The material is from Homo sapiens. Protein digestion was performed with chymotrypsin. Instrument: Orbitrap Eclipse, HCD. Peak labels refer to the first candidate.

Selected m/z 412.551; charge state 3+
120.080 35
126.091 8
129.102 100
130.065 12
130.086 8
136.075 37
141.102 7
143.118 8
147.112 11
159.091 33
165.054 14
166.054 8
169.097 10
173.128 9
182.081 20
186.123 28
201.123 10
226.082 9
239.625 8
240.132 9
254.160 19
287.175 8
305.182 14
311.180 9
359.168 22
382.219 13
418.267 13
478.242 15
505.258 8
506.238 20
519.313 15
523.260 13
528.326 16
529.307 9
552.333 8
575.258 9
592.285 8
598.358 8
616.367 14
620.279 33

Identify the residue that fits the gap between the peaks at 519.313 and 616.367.
They sit 97.054 apart, and that matches proline (P) (residue mass 97.053).

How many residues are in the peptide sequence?
The peptide has 11 residues.

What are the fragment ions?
{"147.112": "y1", "418.267": "y4", "519.313": "y5", "616.367": "y6", "359.168": "b3", "506.238": "b4", "620.279": "b5", "129.102": "y1-H2O", "130.086": "y1-NH3", "201.123": "y4-NH3++", "598.358": "y6-H2O", "478.242": "a4", "592.285": "a5", "120.080": "Imm-F"}

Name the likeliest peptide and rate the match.
SRDFNPTATVK - 0.99

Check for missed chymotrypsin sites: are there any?
1, located after F4.

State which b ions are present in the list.
b3, b4 and b5.

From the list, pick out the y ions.
y1, y4, y5 and y6.